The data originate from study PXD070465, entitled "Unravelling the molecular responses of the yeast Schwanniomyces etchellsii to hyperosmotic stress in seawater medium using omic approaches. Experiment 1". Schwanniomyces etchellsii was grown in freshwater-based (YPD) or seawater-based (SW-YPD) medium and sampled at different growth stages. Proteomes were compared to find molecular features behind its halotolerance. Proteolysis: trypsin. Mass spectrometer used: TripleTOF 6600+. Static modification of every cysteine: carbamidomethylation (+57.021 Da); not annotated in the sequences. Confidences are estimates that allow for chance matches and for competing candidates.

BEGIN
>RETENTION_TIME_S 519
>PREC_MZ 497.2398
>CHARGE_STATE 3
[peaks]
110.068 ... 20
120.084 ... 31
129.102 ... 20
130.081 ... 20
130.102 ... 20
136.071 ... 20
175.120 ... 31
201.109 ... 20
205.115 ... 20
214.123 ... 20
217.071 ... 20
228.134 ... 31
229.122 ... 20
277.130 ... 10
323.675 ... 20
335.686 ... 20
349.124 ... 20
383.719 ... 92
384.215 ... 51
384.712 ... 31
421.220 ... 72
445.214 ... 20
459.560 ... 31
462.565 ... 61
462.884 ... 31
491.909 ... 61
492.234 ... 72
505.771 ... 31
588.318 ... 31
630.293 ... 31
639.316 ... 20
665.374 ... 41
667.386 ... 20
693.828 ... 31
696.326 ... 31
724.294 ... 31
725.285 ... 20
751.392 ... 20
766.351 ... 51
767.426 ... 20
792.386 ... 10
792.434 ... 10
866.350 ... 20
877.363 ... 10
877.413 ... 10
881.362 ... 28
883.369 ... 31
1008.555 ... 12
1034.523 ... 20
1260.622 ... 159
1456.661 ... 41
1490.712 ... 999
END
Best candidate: NDHDLETGFKGTR 90%
Mods: none; Formula: C62H96N20O23; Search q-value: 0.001
Marked peaks: 175.120 [y1]; 349.124 [b3-H2O]; 383.719 [y7++]; 665.374 [y6]; 724.294 [b6]; 1008.555 [y9]; 1260.622 [y11]